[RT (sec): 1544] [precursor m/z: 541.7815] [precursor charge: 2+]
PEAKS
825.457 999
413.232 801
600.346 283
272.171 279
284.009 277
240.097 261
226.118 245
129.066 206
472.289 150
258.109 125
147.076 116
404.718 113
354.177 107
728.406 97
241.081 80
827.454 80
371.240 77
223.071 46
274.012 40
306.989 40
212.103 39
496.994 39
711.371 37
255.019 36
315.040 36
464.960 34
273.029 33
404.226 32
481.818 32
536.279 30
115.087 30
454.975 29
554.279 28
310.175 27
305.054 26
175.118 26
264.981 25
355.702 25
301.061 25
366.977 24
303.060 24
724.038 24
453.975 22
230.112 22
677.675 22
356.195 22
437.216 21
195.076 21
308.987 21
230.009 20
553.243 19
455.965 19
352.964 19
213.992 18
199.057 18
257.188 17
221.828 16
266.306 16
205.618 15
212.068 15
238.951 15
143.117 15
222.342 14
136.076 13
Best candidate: EQPQQTVPR (confidence 99%)
Modified residues: none; Molecular formula: C45H75N15O16; Precursor mass error: -2.9 ppm; Explained intensity: 69%; Neutral mass: 1081.548 Da
Annotation:
- y1, 175.118
- int QP, 226.118
- a2, 230.112
- b2-H2O, 240.097
- b2-NH3, 241.081
- b2, 258.109
- y2, 272.171
- int QPQ, 354.177
- y6-H2O 2+, 355.702
- y6-NH3 2+, 356.195
- y3, 371.240
- y7-H2O 2+, 404.226
- y7-NH3 2+, 404.718
- y7 2+, 413.232
- y4, 472.289
- y5, 600.346
- y6-NH3, 711.371
- y6, 728.406
- y7, 825.457

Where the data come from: Organism: Homo sapiens. The spectra were recorded with HCD fragmentation.